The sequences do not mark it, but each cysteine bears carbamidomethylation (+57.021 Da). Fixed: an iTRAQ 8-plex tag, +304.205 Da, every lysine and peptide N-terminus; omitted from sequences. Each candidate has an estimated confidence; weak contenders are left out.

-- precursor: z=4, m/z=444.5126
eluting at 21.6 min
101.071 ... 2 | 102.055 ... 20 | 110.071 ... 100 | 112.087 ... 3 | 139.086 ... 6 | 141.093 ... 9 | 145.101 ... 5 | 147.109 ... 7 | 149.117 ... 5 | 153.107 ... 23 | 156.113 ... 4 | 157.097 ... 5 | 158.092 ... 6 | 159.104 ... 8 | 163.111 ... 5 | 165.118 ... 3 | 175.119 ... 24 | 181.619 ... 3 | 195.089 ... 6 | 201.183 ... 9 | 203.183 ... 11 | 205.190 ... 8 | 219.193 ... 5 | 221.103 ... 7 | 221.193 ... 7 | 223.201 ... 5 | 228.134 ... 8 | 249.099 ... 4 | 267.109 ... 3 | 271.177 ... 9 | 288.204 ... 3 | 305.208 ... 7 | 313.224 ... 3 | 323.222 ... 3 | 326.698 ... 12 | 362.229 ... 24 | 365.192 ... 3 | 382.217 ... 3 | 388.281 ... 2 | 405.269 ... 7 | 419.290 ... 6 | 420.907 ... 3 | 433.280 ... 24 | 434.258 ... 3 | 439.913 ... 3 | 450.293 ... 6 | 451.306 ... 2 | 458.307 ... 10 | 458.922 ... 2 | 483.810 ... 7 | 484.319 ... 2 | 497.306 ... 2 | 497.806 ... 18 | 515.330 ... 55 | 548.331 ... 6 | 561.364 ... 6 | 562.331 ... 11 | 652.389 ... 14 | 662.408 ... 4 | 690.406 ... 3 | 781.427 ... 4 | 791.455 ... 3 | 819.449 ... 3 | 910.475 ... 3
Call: GAKEEHGGLIR
Posterior probability: 0.99
Also possible: none
Molecular formula: C63[13C]14H131N23[15N]2O22
Calculated mass: 1774.0311 Da
Precursor error: -5.5 ppm
Share of listed intensity explained: 61%
Backbone bonds with an ion: 9 of 10
Labelled peaks: {"110.071": "Imm-H", "515.330": "y5", "175.119": "y1", "362.229": "b1", "102.055": "Imm-E", "497.806": "b4²⁺", "652.389": "y6", "326.698": "y6²⁺", "562.331": "b5²⁺", "458.307": "y4", "271.177": "y2-NH3", "228.134": "int. GGL", "405.269": "a2", "158.092": "y1-NH3", "195.089": "int. HG", "781.427": "y7", "249.099": "int. EH-H2O", "439.913": "b7³⁺", "420.907": "b6³⁺", "267.109": "int. EH", "365.192": "int. HGGL", "288.204": "y2", "112.087": "Imm-R-NH3", "382.217": "y7-H2O²⁺", "910.475": "y8", "458.922": "b8³⁺"}

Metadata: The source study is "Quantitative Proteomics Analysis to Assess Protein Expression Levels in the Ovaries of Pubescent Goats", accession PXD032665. Species of origin: Capra hircus. Recorded for this sample: strain: Anhui white goat; material: ovary; itraq mix: prepubertal and pubertal ovaries. The proteins underwent trypsin digestion. What were the spectra measured on? Q Exactive HF.